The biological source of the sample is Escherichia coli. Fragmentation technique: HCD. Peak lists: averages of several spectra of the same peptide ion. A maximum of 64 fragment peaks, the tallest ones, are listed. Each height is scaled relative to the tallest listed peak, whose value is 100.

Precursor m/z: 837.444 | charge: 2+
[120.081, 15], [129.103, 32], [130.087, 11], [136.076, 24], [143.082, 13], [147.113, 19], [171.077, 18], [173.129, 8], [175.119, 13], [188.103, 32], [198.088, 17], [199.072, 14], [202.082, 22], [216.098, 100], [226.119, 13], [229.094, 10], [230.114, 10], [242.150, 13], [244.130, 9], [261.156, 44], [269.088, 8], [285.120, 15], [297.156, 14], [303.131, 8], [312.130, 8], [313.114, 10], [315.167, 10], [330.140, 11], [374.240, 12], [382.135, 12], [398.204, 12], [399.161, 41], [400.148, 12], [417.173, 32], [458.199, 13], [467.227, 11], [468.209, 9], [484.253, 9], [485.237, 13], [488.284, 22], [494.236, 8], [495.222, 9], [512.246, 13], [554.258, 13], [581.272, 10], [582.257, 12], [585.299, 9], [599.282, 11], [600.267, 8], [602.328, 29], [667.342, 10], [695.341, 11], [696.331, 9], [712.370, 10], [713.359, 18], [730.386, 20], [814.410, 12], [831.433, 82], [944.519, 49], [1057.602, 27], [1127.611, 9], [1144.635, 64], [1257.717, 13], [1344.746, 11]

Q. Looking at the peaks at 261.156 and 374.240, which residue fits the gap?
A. A gap of 113.084 fits leucine or isoleucine (L/I), residue mass 113.084.

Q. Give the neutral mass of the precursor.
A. It is 1672.873 Da, since (m/z − 1.00728) × 2 gives that value.

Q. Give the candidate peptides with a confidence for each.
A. NTNSLSLITQNNINK
Match confidence: 99%
Other candidates: nothing close

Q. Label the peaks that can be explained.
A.
147.11 y_1
261.16 y_2
374.24 y_3
488.28 y_4
602.33 y_5
831.43 y_7
1057.60 y_9
1144.64 y_10
1257.72 y_11
1344.75 y_12
216.10 b_2
330.14 b_3
417.17 b_4
129.10 y_1-H2O
130.09 y_1-NH3
244.13 y_2-NH3
585.30 y_5-NH3
814.41 y_7-NH3
1127.61 y_10-NH3
198.09 b_2-H2O
199.07 b_2-NH3
312.13 b_3-H2O
313.11 b_3-NH3
399.16 b_4-H2O
400.15 b_4-NH3
512.25 b_5-H2O
599.28 b_6-H2O
600.27 b_6-NH3
712.37 b_7-H2O
188.10 a_2
202.08 internal NS
229.09 internal NN
230.11 internal TQ
285.12 internal TNS-H2O
297.16 internal NSL-H2O
303.13 internal TNS
315.17 internal NSL
458.20 internal TQNN

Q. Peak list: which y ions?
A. y1, y2, y3, y4, y5, y7, y9, y10, y11 and y12.

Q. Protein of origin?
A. Flagellin (fliC, P04949), residues 6 to 20.